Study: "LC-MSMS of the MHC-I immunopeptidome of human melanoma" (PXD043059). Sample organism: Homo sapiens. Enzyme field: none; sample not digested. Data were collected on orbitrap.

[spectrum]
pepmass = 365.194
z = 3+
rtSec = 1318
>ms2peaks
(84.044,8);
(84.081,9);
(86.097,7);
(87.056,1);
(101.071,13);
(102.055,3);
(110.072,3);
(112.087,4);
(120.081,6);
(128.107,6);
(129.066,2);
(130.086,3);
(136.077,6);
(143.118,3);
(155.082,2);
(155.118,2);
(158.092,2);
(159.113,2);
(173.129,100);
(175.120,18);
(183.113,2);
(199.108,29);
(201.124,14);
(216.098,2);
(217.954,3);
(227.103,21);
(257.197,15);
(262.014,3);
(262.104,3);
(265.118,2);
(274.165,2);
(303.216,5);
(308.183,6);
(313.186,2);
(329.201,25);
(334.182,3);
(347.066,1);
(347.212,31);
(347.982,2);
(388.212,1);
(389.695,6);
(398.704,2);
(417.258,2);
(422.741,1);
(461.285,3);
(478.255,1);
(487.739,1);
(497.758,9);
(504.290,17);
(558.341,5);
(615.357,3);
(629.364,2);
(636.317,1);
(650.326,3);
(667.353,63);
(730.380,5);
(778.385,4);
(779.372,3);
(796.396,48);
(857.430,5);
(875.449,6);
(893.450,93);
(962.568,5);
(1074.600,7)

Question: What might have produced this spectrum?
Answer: TVPEYSNKR
Probability: 0.99

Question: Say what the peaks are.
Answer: y1 = 175.120, y2 = 303.216, y3 = 417.258, y4 = 504.290, y5 = 667.353, y5++ = 334.182, y6 = 796.396, y6++ = 398.704, y7 = 893.450, b2 = 201.124, y1-NH3 = 158.092, y5-NH3 = 650.326, y6-H2O = 778.385, y6-NH3 = 779.372, y6-H2O++ = 389.695, b2-H2O = 183.113, a2 = 173.129, PE-CO internal = 199.108, PE internal = 227.103, Imm-E-H2O = 84.044, Imm-K-NH3 = 84.081, Imm-N = 87.056, Imm-E = 102.055, Imm-R-NH3 = 112.087, Imm-Y = 136.077

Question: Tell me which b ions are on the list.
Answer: b2.

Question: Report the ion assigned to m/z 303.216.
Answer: The peak at m/z 303.216 comes from y2, that is, the last 2 residues (KR), charge 1+.